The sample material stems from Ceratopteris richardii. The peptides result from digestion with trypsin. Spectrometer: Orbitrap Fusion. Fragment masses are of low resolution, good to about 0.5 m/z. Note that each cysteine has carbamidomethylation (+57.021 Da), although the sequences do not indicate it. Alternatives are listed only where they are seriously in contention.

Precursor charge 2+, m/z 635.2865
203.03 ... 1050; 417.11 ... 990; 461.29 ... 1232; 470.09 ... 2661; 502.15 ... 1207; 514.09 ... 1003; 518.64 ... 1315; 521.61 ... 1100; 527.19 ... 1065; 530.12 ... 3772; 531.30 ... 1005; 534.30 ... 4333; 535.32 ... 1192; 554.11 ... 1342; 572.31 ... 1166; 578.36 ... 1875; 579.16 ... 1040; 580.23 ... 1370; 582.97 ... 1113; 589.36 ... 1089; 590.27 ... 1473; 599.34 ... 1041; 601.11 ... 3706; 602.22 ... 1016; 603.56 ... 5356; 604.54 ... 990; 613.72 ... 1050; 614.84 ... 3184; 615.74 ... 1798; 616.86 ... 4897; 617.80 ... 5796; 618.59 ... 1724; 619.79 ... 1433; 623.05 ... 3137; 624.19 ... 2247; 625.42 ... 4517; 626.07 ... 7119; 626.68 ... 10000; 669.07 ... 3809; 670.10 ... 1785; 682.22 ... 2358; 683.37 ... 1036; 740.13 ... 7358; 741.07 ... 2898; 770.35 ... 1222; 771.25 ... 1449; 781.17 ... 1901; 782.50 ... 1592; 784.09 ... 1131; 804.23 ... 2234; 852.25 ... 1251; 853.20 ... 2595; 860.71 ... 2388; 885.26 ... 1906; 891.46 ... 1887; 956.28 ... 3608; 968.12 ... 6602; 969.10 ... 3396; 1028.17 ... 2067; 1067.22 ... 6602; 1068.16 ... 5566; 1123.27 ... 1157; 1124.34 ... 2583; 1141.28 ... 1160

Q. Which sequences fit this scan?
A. AMVDLADDEYK, 99%

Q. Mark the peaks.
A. b2+ = 203.03, b4+ = 417.11, b5+ = 530.12, b5+ 13C = 531.30, y9++ = 534.30, y4+ = 554.11, b6+ = 601.11, b6+ 13C = 602.22, p-H2O++ = 626.07, y5+ = 669.07, y5+ 13C = 670.10, y6+ = 740.13, y6+ 13C = 741.07, y7+ = 853.20, y8+ = 968.12, y8+ 13C = 969.10, y9+ = 1067.22, y9+ 13C = 1068.16, b10+ = 1123.27

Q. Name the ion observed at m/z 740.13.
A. The ion observed at m/z 740.13 is y6+. It represents the last 6 residues (ADDEYK), charge 1+.

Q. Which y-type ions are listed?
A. y4, y5, y6, y7, y8 and y9.

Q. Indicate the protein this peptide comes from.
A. glucose-6-phosphate 1-epimerase (KP509_29G016800, A0A8T2R6N2), residues 273 to 283.

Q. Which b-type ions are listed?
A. b2, b4, b5, b6 and b10.